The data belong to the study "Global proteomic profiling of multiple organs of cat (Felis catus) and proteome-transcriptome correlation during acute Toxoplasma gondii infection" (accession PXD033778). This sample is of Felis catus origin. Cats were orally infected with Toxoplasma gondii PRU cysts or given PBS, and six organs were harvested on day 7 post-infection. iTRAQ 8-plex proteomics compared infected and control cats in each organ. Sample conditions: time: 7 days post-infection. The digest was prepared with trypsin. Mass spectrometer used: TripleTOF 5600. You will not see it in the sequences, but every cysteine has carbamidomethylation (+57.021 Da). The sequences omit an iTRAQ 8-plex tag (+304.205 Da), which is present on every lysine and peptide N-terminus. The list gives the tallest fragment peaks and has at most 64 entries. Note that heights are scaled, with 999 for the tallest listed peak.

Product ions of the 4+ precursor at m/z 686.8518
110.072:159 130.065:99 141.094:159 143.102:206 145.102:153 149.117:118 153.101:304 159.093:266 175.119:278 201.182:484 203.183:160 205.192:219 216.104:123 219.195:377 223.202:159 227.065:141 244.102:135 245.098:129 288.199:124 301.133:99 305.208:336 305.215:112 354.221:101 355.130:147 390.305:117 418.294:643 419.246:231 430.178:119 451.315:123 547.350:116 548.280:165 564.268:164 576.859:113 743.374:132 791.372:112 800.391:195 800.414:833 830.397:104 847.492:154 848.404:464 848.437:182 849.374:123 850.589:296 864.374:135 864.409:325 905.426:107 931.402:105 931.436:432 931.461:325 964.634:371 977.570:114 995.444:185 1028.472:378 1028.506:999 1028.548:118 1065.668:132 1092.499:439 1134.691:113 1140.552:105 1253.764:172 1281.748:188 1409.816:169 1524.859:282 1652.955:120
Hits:
  LKNTSEQDQPM(ox)GGWEMIR: 0.99
Modifications: oxidation on M11
Explained intensity: 40%
Backbone bonds with an ion: 16 of 17
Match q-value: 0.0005
Source protein: Lamin B1 (LMNB1, A0ABI7YMP2)
Residues: 493-510
Taxon: Felis catus
Precursor neutral mass: 2743.378 Da
Labelled peaks: 159.093 is imm W, 175.119 is y1, 288.199 is y2, 305.208 is cleaved tag, 390.305 is a1, 418.294 is b1, 419.246 is y3, 548.280 is y4, 576.859 is b5++, 791.372 is y6, 830.397 is y7-H2O, 848.404 is y7, 850.589 is b2, 931.436 is y8-CH4SO, 964.634 is b3, 995.444 is y8, 1065.668 is b4, 1092.499 is y9, 1134.691 is b5-H2O, 1253.764 is a6, 1281.748 is b6, 1409.816 is b7, 1524.859 is b8